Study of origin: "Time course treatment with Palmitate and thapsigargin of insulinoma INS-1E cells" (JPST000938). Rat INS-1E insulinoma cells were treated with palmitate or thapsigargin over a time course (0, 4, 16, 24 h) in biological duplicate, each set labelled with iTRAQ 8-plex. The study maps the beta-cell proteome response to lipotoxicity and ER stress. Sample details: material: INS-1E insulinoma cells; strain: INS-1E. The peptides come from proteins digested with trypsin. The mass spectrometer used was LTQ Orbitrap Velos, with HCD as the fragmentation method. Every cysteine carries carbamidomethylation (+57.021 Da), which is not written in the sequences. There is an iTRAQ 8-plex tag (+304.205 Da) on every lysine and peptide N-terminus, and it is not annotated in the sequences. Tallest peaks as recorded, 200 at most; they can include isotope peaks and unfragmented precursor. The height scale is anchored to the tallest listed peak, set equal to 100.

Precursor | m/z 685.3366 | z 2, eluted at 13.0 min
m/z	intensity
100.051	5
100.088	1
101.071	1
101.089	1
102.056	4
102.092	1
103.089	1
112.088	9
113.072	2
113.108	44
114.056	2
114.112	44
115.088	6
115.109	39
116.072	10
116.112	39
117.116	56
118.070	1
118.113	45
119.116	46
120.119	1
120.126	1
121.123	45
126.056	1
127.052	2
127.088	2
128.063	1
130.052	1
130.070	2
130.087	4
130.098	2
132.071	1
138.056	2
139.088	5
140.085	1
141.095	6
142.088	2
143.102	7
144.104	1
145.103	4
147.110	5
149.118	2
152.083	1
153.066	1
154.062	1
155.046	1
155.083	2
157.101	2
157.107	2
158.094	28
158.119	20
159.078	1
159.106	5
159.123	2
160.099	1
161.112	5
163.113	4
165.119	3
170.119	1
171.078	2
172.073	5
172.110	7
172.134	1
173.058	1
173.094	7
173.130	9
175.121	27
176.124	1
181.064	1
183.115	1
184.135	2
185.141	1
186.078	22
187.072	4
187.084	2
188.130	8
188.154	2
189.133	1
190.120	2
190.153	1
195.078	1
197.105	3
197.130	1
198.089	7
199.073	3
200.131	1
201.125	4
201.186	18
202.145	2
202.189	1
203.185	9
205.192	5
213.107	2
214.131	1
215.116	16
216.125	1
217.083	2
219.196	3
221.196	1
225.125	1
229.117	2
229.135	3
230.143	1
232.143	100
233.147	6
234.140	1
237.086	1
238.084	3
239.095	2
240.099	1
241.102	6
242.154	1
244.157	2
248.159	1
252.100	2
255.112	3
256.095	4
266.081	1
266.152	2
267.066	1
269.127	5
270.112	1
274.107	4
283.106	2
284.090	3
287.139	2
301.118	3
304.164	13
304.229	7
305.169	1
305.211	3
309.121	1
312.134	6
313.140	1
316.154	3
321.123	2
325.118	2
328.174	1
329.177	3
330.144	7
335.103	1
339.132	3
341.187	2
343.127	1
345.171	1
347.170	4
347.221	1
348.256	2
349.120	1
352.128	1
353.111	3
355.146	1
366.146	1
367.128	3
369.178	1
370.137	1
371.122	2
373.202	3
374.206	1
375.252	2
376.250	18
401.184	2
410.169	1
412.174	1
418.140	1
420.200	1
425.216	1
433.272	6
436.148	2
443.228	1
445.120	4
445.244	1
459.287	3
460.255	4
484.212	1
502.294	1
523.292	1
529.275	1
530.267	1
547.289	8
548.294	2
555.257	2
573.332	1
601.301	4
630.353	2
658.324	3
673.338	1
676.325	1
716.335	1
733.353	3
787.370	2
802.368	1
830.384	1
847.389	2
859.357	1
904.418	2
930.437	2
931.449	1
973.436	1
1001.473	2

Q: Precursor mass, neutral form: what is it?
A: Evaluating 2 × (m/z − 1.00728) gives 1368.659 Da.

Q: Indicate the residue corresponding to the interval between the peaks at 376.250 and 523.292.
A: Delta = 147.042; match: methionine (M) with oxidation (residue mass 147.035).

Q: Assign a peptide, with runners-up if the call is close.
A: AM(+15.99)NGESLDGR, high

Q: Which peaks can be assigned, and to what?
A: immonium E at 102.056; immonium R-NH3 at 112.088; tag reporter at 113.108; tag reporter at 114.112; tag reporter at 115.109; tag reporter at 116.112; tag reporter at 117.116; tag reporter at 118.113; tag reporter at 119.116; tag reporter at 120.119; tag reporter at 121.123; y1-H2O at 157.107; y1-NH3 at 158.094; y1 at 175.121; y1 isotope at 176.124; y2-H2O at 214.131; y2-NH3 at 215.116; y2 at 232.143; y2 isotope at 233.147; int(GES-H2O) at 256.095; int(GES) at 274.107; int(NGE-H2O) at 283.106; int(NGE) at 301.118; whole tag at 305.211; int(SLD) at 316.154; y3-NH3 at 330.144; y3 at 347.170; a1 at 348.256; b1 at 376.250; y4-NH3 at 443.228; b2-CH4SO at 459.287; y4 at 460.255; b2 at 523.292; y5-H2O at 529.275; y5 at 547.289; y5 isotope at 548.294; b3-CH4SO at 573.332; b4-CH4SO at 630.353; y6-H2O at 658.324; y6 at 676.325; y7 at 733.353; y8 at 847.389; y9-CH4SO at 930.437; y9-CH4SO isotope at 931.449

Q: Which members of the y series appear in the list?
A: y1, y2, y3, y4, y5, y6, y7 and y8.

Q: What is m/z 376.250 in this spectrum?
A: m/z 376.250 is assigned as b1, that is, the first residue (A), charge 1+.

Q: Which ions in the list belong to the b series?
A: b1 and b2.